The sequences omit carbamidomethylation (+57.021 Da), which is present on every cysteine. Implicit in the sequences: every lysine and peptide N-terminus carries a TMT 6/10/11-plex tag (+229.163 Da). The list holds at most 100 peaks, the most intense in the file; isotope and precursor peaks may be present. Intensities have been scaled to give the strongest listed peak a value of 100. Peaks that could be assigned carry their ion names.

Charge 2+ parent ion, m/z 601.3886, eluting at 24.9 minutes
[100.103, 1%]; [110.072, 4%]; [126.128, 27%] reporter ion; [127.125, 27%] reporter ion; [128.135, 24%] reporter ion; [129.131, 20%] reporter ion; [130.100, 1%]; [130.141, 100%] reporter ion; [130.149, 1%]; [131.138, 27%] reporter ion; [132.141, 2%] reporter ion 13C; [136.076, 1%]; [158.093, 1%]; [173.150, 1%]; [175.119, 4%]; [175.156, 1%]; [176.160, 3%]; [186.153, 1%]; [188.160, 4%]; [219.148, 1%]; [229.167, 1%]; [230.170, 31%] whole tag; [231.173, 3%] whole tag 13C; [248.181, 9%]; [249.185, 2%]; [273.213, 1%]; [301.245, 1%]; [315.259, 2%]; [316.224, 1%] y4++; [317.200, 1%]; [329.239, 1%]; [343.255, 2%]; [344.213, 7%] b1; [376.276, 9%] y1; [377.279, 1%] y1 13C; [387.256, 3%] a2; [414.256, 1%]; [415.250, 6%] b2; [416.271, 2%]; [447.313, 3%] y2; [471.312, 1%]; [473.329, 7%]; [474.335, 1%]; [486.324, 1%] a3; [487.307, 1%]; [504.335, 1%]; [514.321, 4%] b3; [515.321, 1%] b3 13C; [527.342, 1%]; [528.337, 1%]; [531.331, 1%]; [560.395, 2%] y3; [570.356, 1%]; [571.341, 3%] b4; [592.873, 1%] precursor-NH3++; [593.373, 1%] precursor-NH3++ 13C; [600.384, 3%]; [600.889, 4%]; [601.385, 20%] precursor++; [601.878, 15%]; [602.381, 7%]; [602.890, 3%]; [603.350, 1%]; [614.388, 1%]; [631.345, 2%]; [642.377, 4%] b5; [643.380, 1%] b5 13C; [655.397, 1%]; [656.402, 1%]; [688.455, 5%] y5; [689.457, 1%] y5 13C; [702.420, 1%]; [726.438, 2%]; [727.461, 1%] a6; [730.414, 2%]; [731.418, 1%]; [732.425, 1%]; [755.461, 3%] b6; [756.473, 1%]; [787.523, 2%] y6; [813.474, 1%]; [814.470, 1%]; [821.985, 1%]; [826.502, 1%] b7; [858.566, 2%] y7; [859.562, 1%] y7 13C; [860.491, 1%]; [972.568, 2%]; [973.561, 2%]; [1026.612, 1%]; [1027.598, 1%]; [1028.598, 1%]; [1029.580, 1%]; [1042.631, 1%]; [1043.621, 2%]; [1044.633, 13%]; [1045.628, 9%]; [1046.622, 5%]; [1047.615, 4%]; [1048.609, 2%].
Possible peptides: {"NAVGALAK": "confident"}
Theoretical neutral mass: 1200.7596 Da
Precursor mass error: +2.5 ppm
Bonds covered: 7 of 7
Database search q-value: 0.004
Measured neutral mass: 1200.763 Da
Termini: one end was not made by the enzyme
Residues the ladder does not order: none

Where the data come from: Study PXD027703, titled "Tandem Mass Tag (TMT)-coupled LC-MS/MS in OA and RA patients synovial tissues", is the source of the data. The analysed material came from Homo sapiens. The sample: run type: fraction series; material: synovial tissue; mixed groups: rheumatoid arthritis pools and osteoarthritis pools; extract: high pH reversed-phase peptide fraction. Proteolysis: trypsin. Acquisition: HCD on Q Exactive.